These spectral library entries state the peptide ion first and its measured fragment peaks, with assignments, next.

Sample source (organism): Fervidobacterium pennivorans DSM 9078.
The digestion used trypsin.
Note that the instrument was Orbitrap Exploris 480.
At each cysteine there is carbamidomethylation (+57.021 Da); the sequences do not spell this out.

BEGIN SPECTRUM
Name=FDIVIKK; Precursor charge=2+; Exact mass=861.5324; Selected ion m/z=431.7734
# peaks
747.45: 4, 746.45: 2, 715.47: 21 "y(6)", 651.34: 2, 650.40: 2,
600.44: 20 "y(5)", 590.34: 3, 547.34: 3, 487.36: 16 "y(4)", 441.27: 2 "int DIVI",
388.29: 12 "y(3)", 376.19: 7 "b(3)", 361.03: 6, 360.03: 2, 343.02: 2,
328.19: 11 "int DIV", 300.73: 2 "y(5)++", 275.21: 17 "y(2)", 263.10: 19 "b(2)", 257.20: 4 "y(2)-H2O",
255.14: 2, 242.19: 11 "int IK", 235.11: 19 "a(2)", 229.12: 5 "int DI", 226.54: 4,
217.10: 10, 213.16: 9 "int IV", 210.95: 2, 208.95: 2, 201.12: 3 "int DI-CO",
191.12: 4, 186.12: 2, 185.16: 8 "int IV-CO", 175.12: 3, 147.11: 9 "y(1)",
136.08: 5, 131.12: 2, 130.09: 5 "y(1)-NH3", 129.10: 32 "y(1)-H2O", 120.08: 100 "immonium F"
END SPECTRUM
Confidence: very strong

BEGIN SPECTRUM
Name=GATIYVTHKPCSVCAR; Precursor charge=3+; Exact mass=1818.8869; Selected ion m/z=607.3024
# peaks
987.50: 31, 977.47: 20 "y(8)", 970.47: 7, 899.43: 6, 886.51: 16,
849.37: 100 "y(7)", 795.90: 7 "y(13)++", 788.40: 16, 757.47: 9, 739.36: 32 "y(12)++",
657.82: 13 "y(11)++", 651.35: 8, 629.36: 18, 557.77: 10 "y(9)++", 550.80: 10,
530.30: 8, 525.29: 7, 494.25: 17, 489.24: 10 "y(8)++", 367.21: 8 "int THK",
325.19: 9 "b(4)-H2O", 310.18: 6, 299.14: 17, 297.19: 11, 266.16: 23 "int HK",
239.11: 15 "int TH", 235.14: 7, 230.11: 28 "b(3)", 227.18: 19, 215.14: 8 "int TI",
212.10: 18 "b(3)-H2O", 199.18: 40, 187.14: 25 "int TI-CO", 185.09: 6, 175.12: 8 "y(1)",
147.11: 14, 136.08: 38 "immonium Y", 130.09: 7, 129.10: 42, 129.07: 7 "b(2)"
END SPECTRUM
Confidence: very strong